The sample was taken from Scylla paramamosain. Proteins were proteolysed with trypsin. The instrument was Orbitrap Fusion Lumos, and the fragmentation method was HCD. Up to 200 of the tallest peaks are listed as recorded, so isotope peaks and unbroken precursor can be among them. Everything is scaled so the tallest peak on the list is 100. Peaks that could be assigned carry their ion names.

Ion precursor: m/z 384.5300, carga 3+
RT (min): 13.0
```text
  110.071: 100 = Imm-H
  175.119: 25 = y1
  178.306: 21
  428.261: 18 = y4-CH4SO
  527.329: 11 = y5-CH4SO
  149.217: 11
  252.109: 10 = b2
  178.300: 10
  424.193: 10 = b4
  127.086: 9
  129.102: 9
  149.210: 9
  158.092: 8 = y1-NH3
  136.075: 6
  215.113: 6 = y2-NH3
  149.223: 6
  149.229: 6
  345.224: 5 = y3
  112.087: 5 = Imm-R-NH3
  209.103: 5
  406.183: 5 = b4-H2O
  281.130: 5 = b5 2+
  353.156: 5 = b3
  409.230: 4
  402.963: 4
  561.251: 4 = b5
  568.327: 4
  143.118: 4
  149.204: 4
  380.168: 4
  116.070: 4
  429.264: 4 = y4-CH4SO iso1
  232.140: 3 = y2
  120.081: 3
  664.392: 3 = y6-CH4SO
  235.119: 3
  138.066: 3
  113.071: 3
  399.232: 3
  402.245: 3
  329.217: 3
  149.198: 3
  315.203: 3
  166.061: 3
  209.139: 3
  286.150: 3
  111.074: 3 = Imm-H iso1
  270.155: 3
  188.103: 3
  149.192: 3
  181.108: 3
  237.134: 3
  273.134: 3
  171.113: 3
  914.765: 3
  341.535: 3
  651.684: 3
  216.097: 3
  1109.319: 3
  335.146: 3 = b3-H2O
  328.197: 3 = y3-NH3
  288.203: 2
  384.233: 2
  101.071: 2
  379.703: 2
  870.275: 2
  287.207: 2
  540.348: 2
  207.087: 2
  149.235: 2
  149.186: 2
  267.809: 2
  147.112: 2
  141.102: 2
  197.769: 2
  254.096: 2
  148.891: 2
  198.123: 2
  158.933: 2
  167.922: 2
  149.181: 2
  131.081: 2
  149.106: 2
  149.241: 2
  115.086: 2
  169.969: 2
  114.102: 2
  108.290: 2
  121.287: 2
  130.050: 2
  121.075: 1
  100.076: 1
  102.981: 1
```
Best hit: HNTAHVM(+15.99)LGR - confident, 99%
Elemental formula: C47H78N18O14S | Explained intensity: 48% | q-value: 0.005 | Precursor neutral mass: 1150.568 Da | Peptide ends: one end was not made by the enzyme | Residues whose order the peaks leave open: H1-N2, V6-M7